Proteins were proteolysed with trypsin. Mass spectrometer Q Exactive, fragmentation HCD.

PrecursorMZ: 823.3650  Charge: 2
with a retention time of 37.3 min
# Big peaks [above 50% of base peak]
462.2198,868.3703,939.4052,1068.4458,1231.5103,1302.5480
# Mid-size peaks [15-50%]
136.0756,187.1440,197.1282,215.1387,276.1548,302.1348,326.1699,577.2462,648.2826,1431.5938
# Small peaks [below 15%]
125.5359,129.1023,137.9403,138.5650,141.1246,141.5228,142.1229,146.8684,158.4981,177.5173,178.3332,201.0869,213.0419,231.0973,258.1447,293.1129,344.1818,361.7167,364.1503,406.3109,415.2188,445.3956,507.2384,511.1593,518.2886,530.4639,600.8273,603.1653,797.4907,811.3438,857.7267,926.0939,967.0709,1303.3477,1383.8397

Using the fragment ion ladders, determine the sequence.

The precursor m/z of 823.3650 at charge 2+ translates to a neutral mass of 1644.715 Da.

y ladder from the C-terminus, baseline water + proton = 19.018:
y2 276.1548: +257.1370 = a gap that fits E + K, or R + T (order open)
y(n) 462.2198: +186.0650 = a gap that fits W, or A + D, or E + G (order open)
y(n) 577.2462: +115.0264 = D
y(n) 648.2826: +71.0364 = A
y(n) 811.3438: +163.0612 = Y
y(n) 868.3703: +57.0265 = G
y(n) 939.4052: +71.0349 = A
y(n) 1068.4458: +129.0406 = E
y(n) 1231.5103: +163.0645 = Y
y(n) 1302.5480: +71.0377 = A
y(n) 1431.5938: +129.0458 = E
From the end of the y ladder to the whole peptide (MH+): 214.13 = a gap that fits L/I + T (order open)

Reading from the N-terminal end, the b series starts at a proton (1.007):
b2 215.1387: +214.1314 = a gap that fits L/I + T (order open)
b3 344.1818: +129.0431 = E
b4 415.2188: +71.0370 = A

From these steps alone: {214.1314}EAYEAGYAD{186.0650}{257.1370}.

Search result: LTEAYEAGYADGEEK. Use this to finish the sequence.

- LT: calculated 214.132, observed 214.1314
- GE: calculated 186.064, observed 186.0650
- EK: calculated 257.138, observed 257.1370
The whole peptide comes to 1644.716 Da, against 1644.715 measured.

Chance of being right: 99%
Fragment assignments: 868.3703 [y8+]; 939.4052 [y9+]; 1068.4458 [y10+]; 462.2198 [y4+]; 1231.5103 [y11+]; 1302.5480 [y12+]; 197.1282 [b2-H2O+]; 215.1387 [b2+]; 302.1348 [TEA internal]; 187.1440 [a2+]; 326.1699 [b3-H2O+]; 1431.5938 [y13+]; 136.0756 [immonium Y]; 276.1548 [y2+]; 577.2462 [y5+]; 648.2826 [y6+]; 415.2188 [b4+]; 811.3438 [y7+]; 258.1447 [y2-H2O+]; 364.1503 [EAY internal]; 293.1129 [YE internal]; 231.0973 [TE internal]; 201.0869 [EA internal]; 344.1818 [b3+]; 129.1023 [y1-H2O+]